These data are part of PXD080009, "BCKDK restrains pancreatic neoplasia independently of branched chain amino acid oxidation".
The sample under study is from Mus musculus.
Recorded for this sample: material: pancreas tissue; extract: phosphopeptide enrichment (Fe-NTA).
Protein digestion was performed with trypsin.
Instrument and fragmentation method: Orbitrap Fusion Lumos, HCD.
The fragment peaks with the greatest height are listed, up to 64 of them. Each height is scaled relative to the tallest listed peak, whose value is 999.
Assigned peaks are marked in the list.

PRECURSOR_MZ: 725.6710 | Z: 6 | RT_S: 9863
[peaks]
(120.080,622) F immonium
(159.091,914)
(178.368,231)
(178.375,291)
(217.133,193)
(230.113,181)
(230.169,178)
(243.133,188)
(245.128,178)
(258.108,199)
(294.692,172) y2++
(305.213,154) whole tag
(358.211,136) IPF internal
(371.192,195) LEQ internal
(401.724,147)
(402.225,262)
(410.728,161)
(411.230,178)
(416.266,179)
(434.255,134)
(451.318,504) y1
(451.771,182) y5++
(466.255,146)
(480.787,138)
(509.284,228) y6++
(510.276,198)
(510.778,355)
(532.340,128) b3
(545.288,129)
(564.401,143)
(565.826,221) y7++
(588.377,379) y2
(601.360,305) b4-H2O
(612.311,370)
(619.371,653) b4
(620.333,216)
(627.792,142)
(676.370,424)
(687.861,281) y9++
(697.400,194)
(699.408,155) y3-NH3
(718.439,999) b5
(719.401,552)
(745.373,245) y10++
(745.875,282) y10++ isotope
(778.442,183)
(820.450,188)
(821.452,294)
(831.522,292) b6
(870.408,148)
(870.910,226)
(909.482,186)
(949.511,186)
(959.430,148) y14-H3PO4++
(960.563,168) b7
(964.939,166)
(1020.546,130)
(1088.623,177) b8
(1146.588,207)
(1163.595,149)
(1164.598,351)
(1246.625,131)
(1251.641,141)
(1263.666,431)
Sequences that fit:
1. [TMTpro]-LGGSVLEQIPFLQNC[Carbamidomethyl]EDEDS[Phospho]DEDDELDSVQHK[TMTpro] (90%)
PTMs: a TMTpro tag on the N-terminus, carbamidomethylation on C15, phosphorylation on S20 and a TMTpro tag on K32 | Chemical formula: C168[13C]14H285N42[15N]4O72PS | Cleavages seen: 13 of 31 | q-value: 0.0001 | From protein: Striatin-4 (Strn4, P58404) | Residues: 257-288 | Precursor neutral mass: 4347.982 Da | Residues whose order the peaks leave open: L1-G3, I9-E22, D24-E25, S28-Q30